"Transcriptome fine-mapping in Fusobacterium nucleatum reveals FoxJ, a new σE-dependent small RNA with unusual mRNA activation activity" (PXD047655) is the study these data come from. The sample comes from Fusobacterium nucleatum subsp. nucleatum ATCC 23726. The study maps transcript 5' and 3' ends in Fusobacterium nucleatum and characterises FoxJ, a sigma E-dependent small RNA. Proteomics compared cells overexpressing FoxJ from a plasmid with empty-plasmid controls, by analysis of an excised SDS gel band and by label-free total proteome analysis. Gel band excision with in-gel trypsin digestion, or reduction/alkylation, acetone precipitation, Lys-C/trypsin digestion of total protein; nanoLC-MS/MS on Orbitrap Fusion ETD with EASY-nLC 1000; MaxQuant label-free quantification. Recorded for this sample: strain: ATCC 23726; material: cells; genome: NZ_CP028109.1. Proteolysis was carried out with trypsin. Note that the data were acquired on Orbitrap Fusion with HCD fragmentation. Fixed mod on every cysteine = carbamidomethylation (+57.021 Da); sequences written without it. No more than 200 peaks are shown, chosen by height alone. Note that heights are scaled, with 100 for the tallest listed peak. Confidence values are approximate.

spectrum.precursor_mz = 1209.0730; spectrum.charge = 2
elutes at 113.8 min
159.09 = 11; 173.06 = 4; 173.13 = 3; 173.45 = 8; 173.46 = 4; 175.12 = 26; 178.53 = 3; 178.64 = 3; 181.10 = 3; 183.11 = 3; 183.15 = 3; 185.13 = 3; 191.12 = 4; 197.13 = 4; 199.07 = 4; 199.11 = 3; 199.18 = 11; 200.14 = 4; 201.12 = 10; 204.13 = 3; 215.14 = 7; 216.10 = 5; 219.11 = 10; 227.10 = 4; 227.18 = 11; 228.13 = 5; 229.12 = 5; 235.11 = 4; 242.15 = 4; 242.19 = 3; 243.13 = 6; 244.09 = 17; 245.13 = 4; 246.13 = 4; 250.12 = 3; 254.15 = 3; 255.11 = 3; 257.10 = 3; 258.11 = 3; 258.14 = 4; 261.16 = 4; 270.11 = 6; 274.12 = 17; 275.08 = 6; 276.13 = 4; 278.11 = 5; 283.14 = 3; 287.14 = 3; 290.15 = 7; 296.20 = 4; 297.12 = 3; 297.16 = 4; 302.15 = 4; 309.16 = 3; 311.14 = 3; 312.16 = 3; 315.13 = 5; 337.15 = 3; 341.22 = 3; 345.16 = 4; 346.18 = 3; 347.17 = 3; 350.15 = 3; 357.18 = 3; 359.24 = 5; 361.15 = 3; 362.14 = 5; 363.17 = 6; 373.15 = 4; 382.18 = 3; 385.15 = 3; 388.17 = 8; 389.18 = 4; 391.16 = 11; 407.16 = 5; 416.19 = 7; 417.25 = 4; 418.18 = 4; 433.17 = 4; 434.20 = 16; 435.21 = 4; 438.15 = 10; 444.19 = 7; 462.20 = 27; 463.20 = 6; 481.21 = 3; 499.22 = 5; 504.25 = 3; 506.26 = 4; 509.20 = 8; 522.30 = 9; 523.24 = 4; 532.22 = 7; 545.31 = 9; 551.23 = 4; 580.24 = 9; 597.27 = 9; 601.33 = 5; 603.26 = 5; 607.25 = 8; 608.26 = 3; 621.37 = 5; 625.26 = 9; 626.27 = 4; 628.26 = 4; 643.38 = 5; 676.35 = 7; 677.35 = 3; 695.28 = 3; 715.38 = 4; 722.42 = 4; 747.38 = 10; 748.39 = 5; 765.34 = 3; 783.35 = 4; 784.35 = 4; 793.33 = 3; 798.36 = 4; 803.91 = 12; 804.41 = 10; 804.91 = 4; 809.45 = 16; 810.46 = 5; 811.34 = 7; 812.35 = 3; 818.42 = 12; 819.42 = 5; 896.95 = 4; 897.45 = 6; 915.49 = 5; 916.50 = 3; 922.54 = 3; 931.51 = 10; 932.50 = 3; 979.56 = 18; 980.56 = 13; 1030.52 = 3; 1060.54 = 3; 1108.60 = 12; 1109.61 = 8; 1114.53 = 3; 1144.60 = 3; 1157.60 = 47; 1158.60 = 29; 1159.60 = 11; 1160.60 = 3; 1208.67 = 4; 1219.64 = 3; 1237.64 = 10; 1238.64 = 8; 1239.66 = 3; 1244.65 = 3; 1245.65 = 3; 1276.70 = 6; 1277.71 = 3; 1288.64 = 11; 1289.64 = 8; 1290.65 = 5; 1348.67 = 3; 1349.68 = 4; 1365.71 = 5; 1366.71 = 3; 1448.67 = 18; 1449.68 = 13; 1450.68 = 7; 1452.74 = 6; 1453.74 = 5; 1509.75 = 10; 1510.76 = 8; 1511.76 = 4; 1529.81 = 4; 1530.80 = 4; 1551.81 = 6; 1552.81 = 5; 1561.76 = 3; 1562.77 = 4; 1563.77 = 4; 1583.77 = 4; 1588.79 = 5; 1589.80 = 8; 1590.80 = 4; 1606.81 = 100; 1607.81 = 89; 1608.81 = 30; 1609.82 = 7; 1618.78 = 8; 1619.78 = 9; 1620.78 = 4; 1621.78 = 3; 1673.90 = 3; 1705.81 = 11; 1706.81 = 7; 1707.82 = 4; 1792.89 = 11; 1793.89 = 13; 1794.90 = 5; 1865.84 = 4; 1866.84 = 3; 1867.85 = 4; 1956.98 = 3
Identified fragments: y1 175.12, y3 359.24, y4 522.30, y5 621.37, y6 722.42, y7 809.45, y8 922.54, y9 979.56, y10 1108.60, y11 1237.64, y12 1365.71, y13 1452.74, y14 1509.75, y15 1606.81, y15^2 803.91, y16 1792.89, y16^2 896.95, b2 173.06, b3 244.09, b4 391.16, b5 462.20, b6 625.26, b7 811.34, y11-H2O 1219.64, y12-NH3 1348.67, y15-H2O 1588.79, y20-NH3^2 1114.53, b4-H2O 373.15, b5-H2O 444.19, b6-H2O 607.25, b7-H2O 793.33, a3 216.10, a4 363.17, a5 434.20, a6 597.27, a7 783.35, internal IS-CO 173.13, internal IS-H2O 183.11, internal AI 185.13, internal AF-CO 191.12, internal IS 201.12, internal AF 219.11, internal AY 235.11, internal QE 258.11, internal GIS 258.14, internal GAF 276.13, internal AFA 290.15, internal GAFA 347.17, internal YW 350.15, internal FAY 382.18, internal PGSQE 499.22, internal PGSQEE 628.26, immonium W 159.09, a5+i 435.21, b5+i 463.20, b6-H2O+i 608.26, b6+i 626.27, a7+i 784.35, y15^2+i 804.41, y15^2+2i 804.91, y7+i 810.46, b7+i 812.35, y16^2+i 897.45, y9+i 980.56, y10+i 1109.61, y11+i 1238.64, y11+2i 1239.66, y12-NH3+i 1349.68, y12+i 1366.71, y13+i 1453.74, y14+i 1510.76, y14+2i 1511.76, y15-H2O+i 1589.80, y15-H2O+2i 1590.80, y15+i 1607.81, y15+2i 1608.81, y15+3i 1609.82, y16+i 1793.89, y16+2i 1794.90
Proposed sequence: N[Deamidated]GAFAYWPGSQEEGISTVYAIR 98%
Mods: deamidation on N1 | Calculated monoisotopic mass: 2416.1335 Da | Precursor mass error: -0.9 ppm | Matched intensity: 52% | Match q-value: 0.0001 | Species: Fusobacterium nucleatum | Order not fixed by the main ion series: N1-G2, A20-I21